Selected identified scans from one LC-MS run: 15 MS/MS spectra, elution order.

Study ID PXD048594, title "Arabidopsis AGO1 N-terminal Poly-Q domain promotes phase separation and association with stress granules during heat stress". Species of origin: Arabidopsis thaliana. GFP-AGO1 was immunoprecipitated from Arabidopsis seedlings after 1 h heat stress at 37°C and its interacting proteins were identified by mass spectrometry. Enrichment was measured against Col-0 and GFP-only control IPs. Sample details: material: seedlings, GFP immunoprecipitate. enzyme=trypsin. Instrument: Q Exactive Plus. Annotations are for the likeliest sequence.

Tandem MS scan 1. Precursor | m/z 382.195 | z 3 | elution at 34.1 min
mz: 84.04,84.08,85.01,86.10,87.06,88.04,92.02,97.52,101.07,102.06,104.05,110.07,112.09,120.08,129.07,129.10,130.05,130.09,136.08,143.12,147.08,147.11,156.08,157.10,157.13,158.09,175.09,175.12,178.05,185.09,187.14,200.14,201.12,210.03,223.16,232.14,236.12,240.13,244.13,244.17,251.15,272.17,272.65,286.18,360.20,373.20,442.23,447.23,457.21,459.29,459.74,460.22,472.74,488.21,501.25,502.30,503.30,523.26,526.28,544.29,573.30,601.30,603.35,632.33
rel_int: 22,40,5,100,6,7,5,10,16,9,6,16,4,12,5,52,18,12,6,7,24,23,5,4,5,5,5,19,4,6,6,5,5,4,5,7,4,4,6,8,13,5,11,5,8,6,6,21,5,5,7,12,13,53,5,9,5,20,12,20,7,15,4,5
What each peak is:
- y1 +R, 175.12
- y2 +G, 232.14
- y3 +Q, 360.20
- y4 +S, 447.23
- y5 +P, 544.29
- y5++, 272.65
- b4, 488.21
- b5 +L, 601.30
- y1-NH3, 158.09
- y5-H2O, 526.28
- a1, 88.04
- a4, 460.22
- a5, 573.30
- E-H2O immonium, 84.04
- L/I immonium, 86.10
- Q immonium, 101.07
- E immonium, 102.06
- R-NH3 immonium, 112.09
Potential peptides:
1. DRSELPSQGR: 0.99
Monoisotopic mass: 1143.5632 Da | Bonds covered: 6 of 9 | Order taken from the database: D1-E4

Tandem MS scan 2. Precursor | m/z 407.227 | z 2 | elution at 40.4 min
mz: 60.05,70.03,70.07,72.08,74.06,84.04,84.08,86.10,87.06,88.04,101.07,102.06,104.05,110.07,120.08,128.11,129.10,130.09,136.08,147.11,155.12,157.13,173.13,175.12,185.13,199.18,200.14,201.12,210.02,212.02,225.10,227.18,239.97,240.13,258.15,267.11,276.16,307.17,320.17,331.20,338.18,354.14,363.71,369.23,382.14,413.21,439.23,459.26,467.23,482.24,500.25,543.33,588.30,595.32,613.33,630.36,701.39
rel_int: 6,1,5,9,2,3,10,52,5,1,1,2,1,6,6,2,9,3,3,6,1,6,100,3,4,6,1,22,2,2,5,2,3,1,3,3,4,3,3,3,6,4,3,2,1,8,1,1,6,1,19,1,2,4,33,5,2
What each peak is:
- y1 +K, 147.11
- y2 +E, 276.16
- y3 +H, 413.21
- y4 +S, 500.25
- y5 +L, 613.33
- y5++, 307.17
- y6++ +L, 363.71
- b2 +SL, 201.12
- y1-H2O, 129.10
- y1-NH3, 130.09
- y2-H2O, 258.15
- y4-H2O, 482.24
- y5-H2O, 595.32
- a1, 60.05
- a2, 173.13
- int(LL-CO), 199.18
- int(SH), 225.10
- int(LL), 227.18
- int(HE), 267.11
- int(LSH-H2O), 320.17
- int(LSH), 338.18
- int(SHE), 354.14
- int(LSHE), 467.23
- E-H2O immonium, 84.04
- K-NH3 immonium, 84.08
- L/I immonium, 86.10
- E immonium, 102.06
- H immonium, 110.07
Potential peptides:
1. SLLSHEK: 0.99
Monoisotopic mass: 812.4392 Da | Bonds covered: 6 of 6 | Order taken from the database: none

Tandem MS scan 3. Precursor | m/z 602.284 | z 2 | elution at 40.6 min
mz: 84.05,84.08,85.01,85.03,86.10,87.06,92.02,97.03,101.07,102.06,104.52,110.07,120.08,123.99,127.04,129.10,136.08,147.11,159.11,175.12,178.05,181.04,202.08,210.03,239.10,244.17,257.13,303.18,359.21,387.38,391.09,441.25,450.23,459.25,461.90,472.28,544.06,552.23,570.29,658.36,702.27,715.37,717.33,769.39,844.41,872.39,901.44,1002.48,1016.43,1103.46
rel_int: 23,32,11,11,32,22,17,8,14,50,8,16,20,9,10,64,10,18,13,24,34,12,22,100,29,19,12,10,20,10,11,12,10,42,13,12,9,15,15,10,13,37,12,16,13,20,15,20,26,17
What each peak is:
- y1 +R, 175.12
- y3 +PS, 359.21
- y4 +L, 472.28
- y6 +GE, 658.36
- y7 +G, 715.37
- y8 +E, 844.41
- y9 +G, 901.44
- y10 +T, 1002.48
- b2 +SN, 202.08
- E-H2O immonium, 84.05
- L/I immonium, 86.10
- N immonium, 87.06
- E immonium, 102.06
Potential peptides:
1. SNTGEGGELPSR: 0.99
Monoisotopic mass: 1202.5527 Da | Bonds covered: 8 of 11 | Order taken from the database: S1-N2, G7-E8, P10-S11

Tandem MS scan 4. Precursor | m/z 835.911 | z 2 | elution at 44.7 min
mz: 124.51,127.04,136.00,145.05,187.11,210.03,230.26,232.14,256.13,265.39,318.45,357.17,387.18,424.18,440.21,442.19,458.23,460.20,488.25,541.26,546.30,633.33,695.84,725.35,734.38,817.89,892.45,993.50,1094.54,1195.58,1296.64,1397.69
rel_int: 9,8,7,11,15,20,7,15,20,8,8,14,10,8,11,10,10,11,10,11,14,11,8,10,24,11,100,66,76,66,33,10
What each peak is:
- y2 +GR, 232.14
- y5 +SNL, 546.30
- y6 +S, 633.33
- y7 +T, 734.38
- y9 +GT, 892.45
- y10 +T, 993.50
- y11 +T, 1094.54
- y12 +T, 1195.58
- y13 +T, 1296.64
- y14 +T, 1397.69
- b2 +VS, 187.11
- y10-H2O++, 488.25
- b3-H2O, 256.13
- b4-H2O, 357.17
- b5-H2O, 458.23
Potential peptides:
1. VSSTTTTTGTTSSNLGR: 0.99
Monoisotopic mass: 1669.8119 Da | Bonds covered: 11 of 16 | Order taken from the database: V1-S2, G9-T10, S13-L15, G16-R17

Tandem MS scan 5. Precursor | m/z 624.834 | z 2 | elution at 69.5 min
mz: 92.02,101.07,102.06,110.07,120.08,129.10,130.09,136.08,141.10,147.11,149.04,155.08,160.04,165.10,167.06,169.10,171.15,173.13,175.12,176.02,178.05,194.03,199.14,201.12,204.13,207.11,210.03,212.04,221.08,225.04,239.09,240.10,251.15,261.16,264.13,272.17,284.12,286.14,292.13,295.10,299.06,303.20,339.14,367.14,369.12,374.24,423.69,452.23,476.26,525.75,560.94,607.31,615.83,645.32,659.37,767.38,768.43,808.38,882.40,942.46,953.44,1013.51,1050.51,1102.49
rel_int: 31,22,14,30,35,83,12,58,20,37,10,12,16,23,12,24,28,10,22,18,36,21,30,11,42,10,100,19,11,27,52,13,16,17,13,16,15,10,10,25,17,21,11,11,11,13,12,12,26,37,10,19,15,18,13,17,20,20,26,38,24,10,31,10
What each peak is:
- y1 +K, 147.11
- y2 +N, 261.16
- y3 +I, 374.24
- y6 +GEV, 659.37
- b2 +QY, 292.13
- y1-H2O, 129.10
- y1-NH3, 130.09
- a1, 101.07
- a2, 264.13
- parent-H2O++, 615.83
- E immonium, 102.06
- Y immonium, 136.08
Potential peptides:
1. QYAQVGEVINK: 0.90
Monoisotopic mass: 1247.6510 Da | Bonds covered: 5 of 10 | Order taken from the database: Q1-Y2, A3-V5, G6-V8

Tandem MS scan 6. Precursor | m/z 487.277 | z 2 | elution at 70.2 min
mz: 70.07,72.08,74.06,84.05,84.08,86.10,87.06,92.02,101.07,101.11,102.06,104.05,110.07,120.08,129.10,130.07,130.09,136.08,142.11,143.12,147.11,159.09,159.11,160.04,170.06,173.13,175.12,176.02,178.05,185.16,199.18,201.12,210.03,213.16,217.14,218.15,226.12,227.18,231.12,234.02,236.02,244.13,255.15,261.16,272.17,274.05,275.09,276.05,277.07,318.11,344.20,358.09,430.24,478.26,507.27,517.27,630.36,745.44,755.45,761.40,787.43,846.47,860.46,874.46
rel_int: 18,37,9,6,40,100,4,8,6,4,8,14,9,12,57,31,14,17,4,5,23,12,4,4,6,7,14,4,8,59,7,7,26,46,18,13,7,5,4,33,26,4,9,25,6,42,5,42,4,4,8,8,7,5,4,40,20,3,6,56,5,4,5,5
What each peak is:
- y1 +R, 175.12
- y2 +P, 272.17
- y4 +AS, 430.24
- y5 +S, 517.27
- y6 +I, 630.36
- y7 +M, 761.40
- y8 +V, 860.46
- b2 +IV, 213.16
- b3 +M, 344.20
- y2-NH3, 255.15
- a2, 185.16
- int(IS-CO), 173.13
- int(IS), 201.12
- int(VM), 231.12
- P immonium, 70.07
- V immonium, 72.08
- L/I immonium, 86.10
- M immonium, 104.05
Potential peptides:
1. IVMISASPR: 0.99
Monoisotopic mass: 972.5426 Da | Bonds covered: 7 of 8 | Order taken from the database: A6-S7

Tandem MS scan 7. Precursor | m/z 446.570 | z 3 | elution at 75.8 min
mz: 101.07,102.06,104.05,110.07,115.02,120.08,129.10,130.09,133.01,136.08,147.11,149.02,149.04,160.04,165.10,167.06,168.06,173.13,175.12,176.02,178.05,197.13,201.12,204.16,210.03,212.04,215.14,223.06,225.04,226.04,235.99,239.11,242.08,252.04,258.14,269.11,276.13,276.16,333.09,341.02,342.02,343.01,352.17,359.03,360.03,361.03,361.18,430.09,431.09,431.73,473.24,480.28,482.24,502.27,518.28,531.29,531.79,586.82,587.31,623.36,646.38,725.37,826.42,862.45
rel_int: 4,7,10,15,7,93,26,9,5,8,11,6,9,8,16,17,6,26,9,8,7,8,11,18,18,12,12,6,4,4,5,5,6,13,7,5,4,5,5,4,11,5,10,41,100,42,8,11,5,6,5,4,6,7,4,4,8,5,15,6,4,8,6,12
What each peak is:
- y1 +K, 147.11
- y2 +E, 276.16
- y4 +LE, 518.28
- y5 +K, 646.38
- y7 +SE, 862.45
- y7++, 431.73
- y9++ +SL, 531.79
- b2 +FQ, 276.13
- y1-H2O, 129.10
- y1-NH3, 130.09
- y2-H2O, 258.14
- y10-H2O++, 586.82
- y10-NH3++, 587.31
- Q immonium, 101.07
- E immonium, 102.06
- F immonium, 120.08
Potential peptides:
1. FQSLSEKLEEK: 0.99
Monoisotopic mass: 1336.6874 Da | Bonds covered: 6 of 10 | Order taken from the database: F1-Q2, S3-L4, S5-E6, L8-E9

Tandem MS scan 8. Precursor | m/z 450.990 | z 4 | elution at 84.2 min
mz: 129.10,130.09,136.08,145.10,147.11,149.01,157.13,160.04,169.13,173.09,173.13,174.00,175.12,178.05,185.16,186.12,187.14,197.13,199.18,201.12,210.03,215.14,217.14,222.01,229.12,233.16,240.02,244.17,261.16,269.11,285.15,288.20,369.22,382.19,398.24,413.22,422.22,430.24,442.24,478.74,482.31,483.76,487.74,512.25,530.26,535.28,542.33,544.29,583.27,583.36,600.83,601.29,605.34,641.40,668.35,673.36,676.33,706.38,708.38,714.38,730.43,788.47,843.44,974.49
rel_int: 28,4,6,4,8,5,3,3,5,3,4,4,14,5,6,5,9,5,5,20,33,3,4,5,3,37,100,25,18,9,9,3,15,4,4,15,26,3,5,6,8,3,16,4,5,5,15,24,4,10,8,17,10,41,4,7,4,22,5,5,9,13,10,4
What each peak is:
- y1 +R, 175.12
- y5, 605.34
- y6 +T, 706.38
- y7 +H, 843.44
- y7++, 422.22
- y8 +M, 974.49
- y8++, 487.74
- y9++ +L, 544.29
- y10++ +I, 600.83
- y13++ +GSA, 708.38
- b6, 530.26
- b7 +A, 601.29
- b8 +I, 714.38
- y7-H2O++, 413.22
- y8-H2O++, 478.74
- y9-H2O++, 535.28
- b6-H2O, 512.25
- int(LMH), 382.19
Potential peptides:
1. AGKEGSAILMHTSSQKR: 0.99
Monoisotopic mass: 1799.9312 Da | Bonds covered: 9 of 16 | Order taken from the database: A1-E4, G5-S6, S13-K16

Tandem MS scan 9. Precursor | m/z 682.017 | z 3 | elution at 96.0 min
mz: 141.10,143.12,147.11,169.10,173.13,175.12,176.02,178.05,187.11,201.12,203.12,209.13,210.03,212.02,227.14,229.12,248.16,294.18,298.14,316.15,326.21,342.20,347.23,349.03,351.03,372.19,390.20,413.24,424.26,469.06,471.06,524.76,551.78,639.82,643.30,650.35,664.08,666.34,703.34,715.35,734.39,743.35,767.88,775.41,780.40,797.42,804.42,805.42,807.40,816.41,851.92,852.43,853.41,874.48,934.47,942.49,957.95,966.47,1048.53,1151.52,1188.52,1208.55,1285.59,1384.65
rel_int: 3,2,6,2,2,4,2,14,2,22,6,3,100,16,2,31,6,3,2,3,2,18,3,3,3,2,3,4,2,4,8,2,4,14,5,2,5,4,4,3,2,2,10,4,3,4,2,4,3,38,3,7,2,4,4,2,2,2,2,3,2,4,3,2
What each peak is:
- y1 +K, 147.11
- y2 +T, 248.16
- y3 +V, 347.23
- y6 +GFD, 666.34
- y13, 1151.52
- y14 +G, 1208.55
- y17++ +PTK, 767.88
- y18++ +P, 816.41
- y19++ +A, 851.92
- b2 +DL, 229.12
- b3 +L, 342.20
- b4 +A, 413.24
- y18-H2O++, 807.40
- a2, 201.12
- int(DVT-H2O), 298.14
- int(DVT), 316.15
- int(PPTK), 424.26
Potential peptides:
1. DLLAPPTKGGGGGAGEGFDVTK: 0.90
Monoisotopic mass: 2043.0273 Da | Bonds covered: 10 of 21 | Order taken from the database: D1-L2, P6-K8, G10-E16, G17-D19

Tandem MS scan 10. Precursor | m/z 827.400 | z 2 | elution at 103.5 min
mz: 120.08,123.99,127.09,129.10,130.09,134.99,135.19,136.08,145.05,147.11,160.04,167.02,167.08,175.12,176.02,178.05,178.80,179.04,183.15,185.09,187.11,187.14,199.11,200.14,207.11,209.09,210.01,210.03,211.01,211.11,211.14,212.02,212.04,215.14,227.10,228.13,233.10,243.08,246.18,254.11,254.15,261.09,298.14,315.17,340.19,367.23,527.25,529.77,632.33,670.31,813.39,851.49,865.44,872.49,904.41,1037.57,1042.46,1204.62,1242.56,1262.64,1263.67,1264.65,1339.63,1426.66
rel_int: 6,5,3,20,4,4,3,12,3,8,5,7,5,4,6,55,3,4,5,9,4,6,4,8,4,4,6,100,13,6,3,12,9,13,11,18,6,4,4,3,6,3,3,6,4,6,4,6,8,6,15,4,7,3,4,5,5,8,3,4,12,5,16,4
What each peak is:
- y1 +R, 175.12
- y7, 813.39
- y9 +ND, 1042.46
- y11 +SL, 1242.56
- y12 +P, 1339.63
- y12++, 670.31
- y13 +S, 1426.66
- b2 +NL, 228.13
- b3 +S, 315.17
- b2-NH3, 211.11
- b3-NH3, 298.14
- a2, 200.14
- F immonium, 120.08
- Y immonium, 136.08
Potential peptides:
1. NLSPSLNDPYGFSSR: 0.90
Monoisotopic mass: 1652.7794 Da | Bonds covered: 6 of 14 | Order taken from the database: N1-L2, S5-L6, N7-D8, P9-S14

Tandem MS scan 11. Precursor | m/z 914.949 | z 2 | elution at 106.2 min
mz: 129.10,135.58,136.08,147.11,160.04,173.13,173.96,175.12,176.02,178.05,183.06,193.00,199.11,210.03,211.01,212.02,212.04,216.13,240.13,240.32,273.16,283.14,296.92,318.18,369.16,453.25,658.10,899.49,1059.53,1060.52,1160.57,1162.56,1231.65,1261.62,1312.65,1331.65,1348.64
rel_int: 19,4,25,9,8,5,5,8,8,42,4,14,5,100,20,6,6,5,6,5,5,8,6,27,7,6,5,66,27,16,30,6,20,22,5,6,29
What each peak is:
- y1 +R, 175.12
- y8, 899.49
- y9 +C[+57.0215], 1059.53
- y10 +T, 1160.57
- y11 +T, 1261.62
- y12 +S, 1348.64
- b3 +IGF, 318.18
- Y immonium, 136.08
Potential peptides:
1. IGFYSTTC[+57.0215]PNAETIVR: 0.90
Monoisotopic mass: 1827.8825 Da | Bonds covered: 7 of 15 | Order taken from the database: I1-F3, P9-V15

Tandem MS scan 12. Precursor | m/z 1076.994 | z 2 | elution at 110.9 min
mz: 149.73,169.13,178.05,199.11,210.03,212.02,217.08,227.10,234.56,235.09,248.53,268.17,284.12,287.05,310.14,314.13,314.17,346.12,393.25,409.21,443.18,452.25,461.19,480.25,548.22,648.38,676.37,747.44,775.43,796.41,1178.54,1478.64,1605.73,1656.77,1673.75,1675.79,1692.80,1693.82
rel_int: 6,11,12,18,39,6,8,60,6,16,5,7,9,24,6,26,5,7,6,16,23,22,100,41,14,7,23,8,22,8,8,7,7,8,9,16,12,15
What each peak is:
- y2 +SE, 235.09
- y4 +PE, 461.19
- y5 +S, 548.22
- y16, 1673.75
- b3 +APD, 284.12
- b5 +PV, 480.25
- b7 +PV, 676.37
- b8 +V, 775.43
- b17, 1692.80
- y2-H2O, 217.08
- y3-H2O, 346.12
- y4-H2O, 443.18
- b17-NH3, 1675.79
- a5, 452.25
- a8, 747.44
- int(PE-CO), 199.11
- int(PE), 227.10
- int(SPE), 314.13
- int(PVPV), 393.25
- int(PDPV), 409.21
- b17 iso1, 1693.82
Potential peptides:
1. APDPVPVVGTNLDQDSSPESE: 0.90
Monoisotopic mass: 2151.9808 Da | Bonds covered: 7 of 20 | Order taken from the database: A1-D3, P4-V5, P6-V7, G9-S16, P18-E19, S20-E21

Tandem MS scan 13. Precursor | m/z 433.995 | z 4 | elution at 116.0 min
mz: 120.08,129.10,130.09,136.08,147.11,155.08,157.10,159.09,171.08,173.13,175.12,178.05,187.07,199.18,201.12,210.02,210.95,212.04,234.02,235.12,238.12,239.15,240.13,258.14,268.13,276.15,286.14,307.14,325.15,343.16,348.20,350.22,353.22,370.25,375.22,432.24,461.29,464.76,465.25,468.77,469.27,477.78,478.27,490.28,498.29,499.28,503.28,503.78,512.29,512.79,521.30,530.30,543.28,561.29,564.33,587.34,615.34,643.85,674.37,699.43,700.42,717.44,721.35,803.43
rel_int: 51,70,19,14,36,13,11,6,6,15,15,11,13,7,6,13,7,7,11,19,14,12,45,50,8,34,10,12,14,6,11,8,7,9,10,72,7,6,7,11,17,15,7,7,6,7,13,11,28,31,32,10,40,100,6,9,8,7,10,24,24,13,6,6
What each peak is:
- y1 +K, 147.11
- y2 +E, 276.15
- y3 +V, 375.22
- y4 +G, 432.24
- y5 +E, 561.29
- y6 +I, 674.37
- b3 +QKL, 370.25
- b6 +PHL, 717.44
- b10++, 530.30
- y1-H2O, 129.10
- y1-NH3, 130.09
- y2-H2O, 258.14
- y5-H2O, 543.28
- b2-H2O, 239.15
- b2-NH3, 240.13
- b2-H2O++, 120.08
- b3-NH3, 353.22
- b6-H2O, 699.43
- b6-NH3, 700.42
- b6-H2O++, 350.22
- b9-H2O++, 477.78
- b9-NH3++, 478.27
- b10-H2O++, 521.30
- int(PG), 155.08
- int(GV), 157.10
- int(SI-CO), 173.13
- int(EG), 187.07
- int(SI), 201.12
- int(PH), 235.12
- int(EGV-H2O), 268.13
- int(EGV), 286.14
- int(PGTS), 343.16
- int(LPH), 348.20
- int(LPHL), 461.29
Potential peptides:
1. QKLPHLPGTSIEGVEK: 0.99
Monoisotopic mass: 1731.9519 Da | Bonds covered: 8 of 15 | Order taken from the database: Q1-L3, P4-L6, P7-S10

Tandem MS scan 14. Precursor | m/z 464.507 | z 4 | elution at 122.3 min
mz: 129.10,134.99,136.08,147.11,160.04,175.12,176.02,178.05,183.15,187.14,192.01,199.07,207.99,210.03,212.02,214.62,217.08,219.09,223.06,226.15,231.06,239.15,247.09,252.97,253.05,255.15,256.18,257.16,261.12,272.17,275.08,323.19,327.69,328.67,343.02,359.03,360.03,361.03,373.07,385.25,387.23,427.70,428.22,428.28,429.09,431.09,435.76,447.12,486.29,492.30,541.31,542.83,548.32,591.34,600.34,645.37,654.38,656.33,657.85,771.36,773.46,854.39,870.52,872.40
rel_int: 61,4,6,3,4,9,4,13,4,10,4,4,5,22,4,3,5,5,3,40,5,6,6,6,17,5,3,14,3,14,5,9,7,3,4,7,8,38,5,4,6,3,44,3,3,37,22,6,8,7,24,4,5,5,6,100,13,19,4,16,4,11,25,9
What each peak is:
- y1 +R, 175.12
- y2 +P, 272.17
- y3 +L, 385.25
- y4 +Y, 548.32
- y5 +P, 645.37
- y5++, 323.19
- y6 +K, 773.46
- y6++, 387.23
- y7 +P, 870.52
- y7++, 435.76
- y8++ +L, 492.30
- y9++ +T, 542.83
- y10++ +D, 600.34
- y11++ +D, 657.85
- b2 +VR, 256.18
- b4 +GD, 428.22
- b4++, 214.62
- b5 +L, 541.31
- b6 +D, 656.33
- b6++, 328.67
- b7 +D, 771.36
- b8 +T, 872.40
- y2-NH3, 255.15
- y10-H2O++, 591.34
- b2-NH3, 239.15
- b8-H2O, 854.39
- b8-H2O++, 427.70
- int(DT-H2O), 199.07
- int(DT), 217.08
- int(PK), 226.15
- int(DD), 231.06
- int(PY), 261.12
- Y immonium, 136.08
Potential peptides:
1. VRGDLDDTLPKPYLPR: 0.99
Monoisotopic mass: 1853.9999 Da | Bonds covered: 13 of 15 | Order taken from the database: V1-R2, G3-D4

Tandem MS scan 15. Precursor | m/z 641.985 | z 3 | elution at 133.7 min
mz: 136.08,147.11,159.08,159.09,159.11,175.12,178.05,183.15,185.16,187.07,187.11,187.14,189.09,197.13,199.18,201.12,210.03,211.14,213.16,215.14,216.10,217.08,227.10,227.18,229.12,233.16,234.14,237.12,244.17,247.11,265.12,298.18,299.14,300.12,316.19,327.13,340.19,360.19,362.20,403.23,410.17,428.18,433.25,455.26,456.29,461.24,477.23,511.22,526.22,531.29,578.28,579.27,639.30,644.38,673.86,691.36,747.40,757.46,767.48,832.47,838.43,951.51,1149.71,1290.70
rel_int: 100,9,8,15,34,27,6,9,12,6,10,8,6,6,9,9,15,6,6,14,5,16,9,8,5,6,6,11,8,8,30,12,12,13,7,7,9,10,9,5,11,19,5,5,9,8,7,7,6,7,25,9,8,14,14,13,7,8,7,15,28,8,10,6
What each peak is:
- y1 +R, 175.12
- y3 +VE, 403.23
- y4 +Q, 531.29
- y5 +L, 644.38
- y6 +L, 757.46
- b2 +ID, 229.12
- a2, 201.12
Potential peptides:
1. IDEFTSQMSQLLQVER: 0.90
Monoisotopic mass: 1922.9408 Da | Bonds covered: 6 of 15 | Order taken from the database: I1-D2, E3-Q10, V14-E15